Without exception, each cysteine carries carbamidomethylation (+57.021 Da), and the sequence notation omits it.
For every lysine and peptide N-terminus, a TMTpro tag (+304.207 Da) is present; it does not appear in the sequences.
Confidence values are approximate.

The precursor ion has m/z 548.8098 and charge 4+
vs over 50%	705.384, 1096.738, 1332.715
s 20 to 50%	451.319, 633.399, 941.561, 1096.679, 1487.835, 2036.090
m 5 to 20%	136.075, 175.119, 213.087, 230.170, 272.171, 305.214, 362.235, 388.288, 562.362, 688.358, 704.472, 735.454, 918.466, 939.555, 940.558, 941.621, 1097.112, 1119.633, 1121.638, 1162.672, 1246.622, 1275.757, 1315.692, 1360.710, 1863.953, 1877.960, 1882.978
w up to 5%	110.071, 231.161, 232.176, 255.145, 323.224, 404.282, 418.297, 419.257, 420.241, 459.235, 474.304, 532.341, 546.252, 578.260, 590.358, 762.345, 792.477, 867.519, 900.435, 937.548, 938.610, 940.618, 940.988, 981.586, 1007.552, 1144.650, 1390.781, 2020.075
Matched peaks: y1+ 175.119, b1++ 231.161, y2-NH3+ 255.145, y2+ 272.171, cleaved tag 305.214, b5++ 459.235, a2+ 562.362, b2+ 590.358, b3-NH3+ 688.358, y3+ 704.472, b3+ 705.384, b5-NH3+ 900.435, y7+ 1162.672, b8+ 1246.622, y8+ 1275.757, y9+ 1390.781, y10+ 1487.835
Possible identities:
* REDPDLSELEKPR (0.99)
PTMs: only the fixed ones
Molecular formula: C82[13C]14H160N22[15N]4O31
Calculated monoisotopic mass: 2191.2094 Da
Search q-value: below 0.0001
Observed mass: 2191.210 Da

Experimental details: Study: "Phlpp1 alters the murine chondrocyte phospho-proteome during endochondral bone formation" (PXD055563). The origin of the sample is Mus musculus. Sample details: material: chondrocytes; extract: total protein (unenriched); fraction: 05. For digestion, trypsin was used. Which instrument? Orbitrap Fusion Lumos.